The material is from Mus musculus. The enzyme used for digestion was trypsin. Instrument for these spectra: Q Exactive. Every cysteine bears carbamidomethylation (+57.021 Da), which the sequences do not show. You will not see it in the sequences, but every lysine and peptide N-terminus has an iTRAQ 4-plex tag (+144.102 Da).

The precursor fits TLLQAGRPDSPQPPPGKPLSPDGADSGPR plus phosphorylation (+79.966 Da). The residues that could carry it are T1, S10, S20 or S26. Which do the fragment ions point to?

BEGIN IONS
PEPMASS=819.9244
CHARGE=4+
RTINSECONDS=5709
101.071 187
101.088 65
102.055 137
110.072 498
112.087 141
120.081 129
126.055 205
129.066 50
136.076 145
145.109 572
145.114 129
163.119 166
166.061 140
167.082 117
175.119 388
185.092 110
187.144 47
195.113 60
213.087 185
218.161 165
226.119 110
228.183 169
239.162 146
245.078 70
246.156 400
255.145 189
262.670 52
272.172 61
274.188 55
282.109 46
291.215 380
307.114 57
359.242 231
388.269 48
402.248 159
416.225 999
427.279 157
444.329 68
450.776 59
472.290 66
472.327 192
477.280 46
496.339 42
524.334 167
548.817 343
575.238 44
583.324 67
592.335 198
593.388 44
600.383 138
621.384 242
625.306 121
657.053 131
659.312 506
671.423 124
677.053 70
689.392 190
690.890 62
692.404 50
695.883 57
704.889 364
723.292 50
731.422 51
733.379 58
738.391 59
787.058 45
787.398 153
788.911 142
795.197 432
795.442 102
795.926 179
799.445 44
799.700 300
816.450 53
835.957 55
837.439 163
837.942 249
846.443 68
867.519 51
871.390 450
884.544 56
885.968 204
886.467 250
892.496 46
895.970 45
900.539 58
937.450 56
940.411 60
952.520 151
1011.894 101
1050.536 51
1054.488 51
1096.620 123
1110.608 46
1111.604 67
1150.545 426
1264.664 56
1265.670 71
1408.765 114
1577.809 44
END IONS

The peptide is TLLQAGRPDSPQPPPGKPLS(ph)PDGADSGPR; the site is S20. The ion evidence from y4+ at 416.225, y7+ at 659.312 and y9+ at 871.390 matches a modified S20 and not a modification on S26. The signal assigned to b10++ at 592.335, b12++ at 704.889 and b12+ at 1408.765 is compatible with S20 and not with S10. S20 accounts for b1+ at 246.156, b9++ at 548.817 and b12++ at 704.889, which T1 cannot do.

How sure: 99%
Interpreted peaks: 101.071 [imm. Q], 112.087 [imm. R-NH3], 129.066 [int(AG)], 145.109 [intact tag], 167.082 [int(SP-H2O)], 175.119 [y1+], 185.092 [int(SP)], 195.113 [int(PP)], 213.087 [int(PD)], 218.161 [a1+], 226.119 [int(PQ)], 246.156 [b1+], 255.145 [y2-NH3+], 272.172 [y2+], 359.242 [b2+], 416.225 [y4+], 427.279 [int(PGK)], 444.329 [a3+], 472.327 [b3+], 524.334 [int(PPGK)], 548.817 [b9++], 583.324 [b10-H2O++], 592.335 [b10++], 600.383 [b4+], 621.384 [int(PPPGK)], 659.312 [y7+], 671.423 [b5+], 677.053 [b17+++], 695.883 [b12-H2O++], 704.889 [b12++], 788.911 [y15-H3PO4++], 837.439 [y16-H3PO4++], 837.942 [y16-H3PO4++ 13C], 867.519 [b7-NH3+], 871.390 [y9+], 884.544 [b7+], 885.968 [y17-H3PO4++], 886.467 [y17-H3PO4++ 13C], 940.411 [y10-H3PO4+], 1096.620 [b9+], 1150.545 [y12-H3PO4+], 1408.765 [b12+]